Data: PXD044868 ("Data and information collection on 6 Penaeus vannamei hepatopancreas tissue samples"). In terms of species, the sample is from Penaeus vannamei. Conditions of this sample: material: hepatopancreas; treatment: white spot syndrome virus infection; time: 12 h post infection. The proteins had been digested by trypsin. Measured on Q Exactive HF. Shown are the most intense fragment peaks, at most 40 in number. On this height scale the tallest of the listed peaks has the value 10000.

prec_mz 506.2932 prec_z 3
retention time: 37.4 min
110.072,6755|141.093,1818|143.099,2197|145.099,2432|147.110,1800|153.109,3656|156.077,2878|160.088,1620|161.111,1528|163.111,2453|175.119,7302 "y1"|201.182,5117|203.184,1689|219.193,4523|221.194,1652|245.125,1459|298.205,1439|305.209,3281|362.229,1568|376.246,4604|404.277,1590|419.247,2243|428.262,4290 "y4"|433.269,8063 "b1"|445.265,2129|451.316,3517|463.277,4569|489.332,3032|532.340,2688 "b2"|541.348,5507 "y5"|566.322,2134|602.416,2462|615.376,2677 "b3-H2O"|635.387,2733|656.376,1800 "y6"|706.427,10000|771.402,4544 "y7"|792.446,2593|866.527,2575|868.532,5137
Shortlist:
- (itraq8)-QVTIN(deam)DLPVGR (0.99)
Modifications: an iTRAQ 8-plex tag on the N-terminus and deamidation on N5
Elemental formula: C59[13C]7H113N18[15N]O21
Calculated monoisotopic mass: 1515.8564 Da
Error: +0.9 ppm
Share of listed intensity explained: 28%
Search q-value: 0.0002
Species: Penaeus vannamei
Measured neutral mass: 1515.858 Da